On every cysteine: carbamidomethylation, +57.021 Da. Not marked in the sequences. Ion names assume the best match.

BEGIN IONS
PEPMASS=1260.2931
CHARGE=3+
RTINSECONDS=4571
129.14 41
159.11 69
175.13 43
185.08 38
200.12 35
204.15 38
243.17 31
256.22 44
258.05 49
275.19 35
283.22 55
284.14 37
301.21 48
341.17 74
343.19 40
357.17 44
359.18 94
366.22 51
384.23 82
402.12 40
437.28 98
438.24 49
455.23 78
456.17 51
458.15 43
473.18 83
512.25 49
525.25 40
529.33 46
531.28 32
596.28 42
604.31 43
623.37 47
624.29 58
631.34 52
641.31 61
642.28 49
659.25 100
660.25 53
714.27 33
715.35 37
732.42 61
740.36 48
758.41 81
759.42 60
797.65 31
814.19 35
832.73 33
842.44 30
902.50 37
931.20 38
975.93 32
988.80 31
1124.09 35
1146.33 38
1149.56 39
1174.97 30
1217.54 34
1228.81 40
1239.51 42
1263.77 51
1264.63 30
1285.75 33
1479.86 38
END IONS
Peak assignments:
ion	m/z
y2	204.15
y3	275.19
y6	604.31
y7	732.42
y9	902.50
y12	1263.77
b3	200.12
b4	301.21
b5	402.12
b6	473.18
b7	659.25
b8	758.41
b2 or y1-H2O	129.14
imm(W)	159.11
b7 M+1	660.25
y12 M+1	1264.63
Matches:
- AGATTAWVPSPTAATLHAM[+15.9949]HYHQVDVFAVQSELAGK - 90%
Mods: oxidation on M19 | Matched intensity: 28% | Backbone bonds with an ion: 12 of 35 | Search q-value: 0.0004 | Source protein: Malate synthase G (glcB, I7FMS9) | Location: 538-573 | Neutral mass: 3777.857 Da | Stretches of unproven order: A1-A3, P9-V24, D25-F27, A28-V29, S31-L33, G35-K36

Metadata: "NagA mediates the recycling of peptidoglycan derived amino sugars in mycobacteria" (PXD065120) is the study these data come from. Species of origin: Mycolicibacterium smegmatis. Recorded for this sample: material: whole cells; medium: Middlebrook 7H9; time: mid-exponential phase (OD600 0.8); genotype: nagA deletion mutant. Proteins were cut into peptides with trypsin. Instrument used: Orbitrap Fusion. Low-resolution MS/MS; allow 0.5 m/z on fragment masses.